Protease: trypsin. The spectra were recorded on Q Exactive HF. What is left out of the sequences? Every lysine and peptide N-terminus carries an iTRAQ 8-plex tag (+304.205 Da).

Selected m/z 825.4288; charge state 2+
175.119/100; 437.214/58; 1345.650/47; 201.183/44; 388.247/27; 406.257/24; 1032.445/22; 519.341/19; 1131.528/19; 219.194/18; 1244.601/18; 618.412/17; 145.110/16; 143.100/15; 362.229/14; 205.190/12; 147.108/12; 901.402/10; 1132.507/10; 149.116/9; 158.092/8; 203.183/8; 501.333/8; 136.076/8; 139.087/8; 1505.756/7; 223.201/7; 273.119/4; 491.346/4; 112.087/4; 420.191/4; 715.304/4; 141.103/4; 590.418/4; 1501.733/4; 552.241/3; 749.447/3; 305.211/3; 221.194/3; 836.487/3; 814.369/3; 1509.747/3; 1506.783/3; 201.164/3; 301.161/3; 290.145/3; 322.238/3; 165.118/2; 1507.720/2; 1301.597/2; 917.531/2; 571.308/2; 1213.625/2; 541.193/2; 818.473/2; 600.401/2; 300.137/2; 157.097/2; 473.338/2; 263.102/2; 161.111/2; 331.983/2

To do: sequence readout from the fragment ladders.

With m/z 825.4288 and charge 2+, the precursor has a neutral mass of 1648.843 Da.

y series (read from the C-terminus; start 19.018, water plus a proton):
y1 175.119: +156.101 = R
y2 290.145: +115.026 = D
y3 437.214: +147.069 = F
y4 552.241: +115.027 = D
y5 715.304: +163.063 = Y
y6 814.369: +99.065 = V
y7 901.402: +87.033 = S
y8 1032.445: +131.043 = M
y9 1131.528: +99.083 = V
y10 1244.601: +113.073 = L/I
Step from the final y ion to the whole peptide (MH+): 405.25 = T with the terminal +304.21

b series, N-terminal residue first, counted from a proton (1.007):
b1 406.257: +405.250 = T with the terminal +304.21
b2 519.341: +113.084 = L/I
b3 618.412: +99.071 = V
b4 749.447: +131.035 = M
b5 836.487: +87.040 = S

The matching sequence is TLVMSVYDFDR, which has a calculated mass of 1648.844 Da. Telling L from I takes more than these masses.

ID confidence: near certain, 99%
Peak annotations: y1+ = 175.119 | y2+ = 290.145 | y3+ = 437.214 | y4+ = 552.241 | y5+ = 715.304 | y6+ = 814.369 | y7+ = 901.402 | y8+ = 1032.445 | y9+ = 1131.528 | y10+ = 1244.601 | b1+ = 406.257 | b2+ = 519.341 | b3+ = 618.412 | b4+ = 749.447 | b5+ = 836.487 | b8+ = 1213.625 | y1-NH3+ = 158.092 | y2-NH3+ = 273.119 | y3-NH3+ = 420.191 | b2-H2O+ = 501.333 | b3-H2O+ = 600.401 | b5-H2O+ = 818.473 | b6-H2O+ = 917.531 | a2+ = 491.346 | a3+ = 590.418 | DF internal = 263.102 | YDFD internal = 541.193 | imm. R-NH3 = 112.087 | imm. Y = 136.076 | tag ion = 305.211